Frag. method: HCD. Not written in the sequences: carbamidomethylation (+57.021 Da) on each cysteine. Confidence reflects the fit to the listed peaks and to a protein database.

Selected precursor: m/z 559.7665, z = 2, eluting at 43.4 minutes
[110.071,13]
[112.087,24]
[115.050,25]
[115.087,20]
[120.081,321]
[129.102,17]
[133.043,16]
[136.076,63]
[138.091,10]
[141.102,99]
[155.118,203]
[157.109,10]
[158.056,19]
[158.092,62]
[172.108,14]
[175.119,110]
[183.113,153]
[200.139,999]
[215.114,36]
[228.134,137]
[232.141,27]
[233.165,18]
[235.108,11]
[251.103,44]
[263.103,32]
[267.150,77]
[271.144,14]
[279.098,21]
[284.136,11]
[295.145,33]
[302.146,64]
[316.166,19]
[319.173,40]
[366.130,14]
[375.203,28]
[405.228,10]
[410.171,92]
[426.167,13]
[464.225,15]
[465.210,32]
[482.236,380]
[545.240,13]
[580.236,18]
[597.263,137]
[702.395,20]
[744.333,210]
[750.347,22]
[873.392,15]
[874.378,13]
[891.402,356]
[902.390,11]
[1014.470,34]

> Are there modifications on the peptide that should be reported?
No modification to report.

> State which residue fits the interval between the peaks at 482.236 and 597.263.
Peak-to-peak difference 115.027; matches aspartate (D), residue mass 115.027.

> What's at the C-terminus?
R = arginine.

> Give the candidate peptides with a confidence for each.
NIFFDYSGR (confidence 0.99)

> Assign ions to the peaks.
a2: 200.14
y4: 482.24
y7: 891.40
Imm-F: 120.08
y6: 744.33
y5: 597.26
b2: 228.13
y1: 175.12
int(FFD): 410.17
int(FF-CO): 267.15
y3-NH3: 302.15
Imm-Y: 136.08
y1-NH3: 158.09
int(YS): 251.10
y3: 319.17
y2-NH3: 215.11
int(FF): 295.15
y4-NH3: 465.21
int(FD): 263.10
b3: 375.20
y2: 232.14
Imm-R-NH3: 112.09
int(DY): 279.10
y5-NH3: 580.24
y7-H2O: 873.39
y4-H2O: 464.23
int(DYS): 366.13
y7-NH3: 874.38
int(FDY): 426.17
int(FD-CO): 235.11
y1-H2O: 157.11

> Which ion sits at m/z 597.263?
The m/z 597.263 peak is y5, meaning the last 5 residues (DYSGR), charge 1+.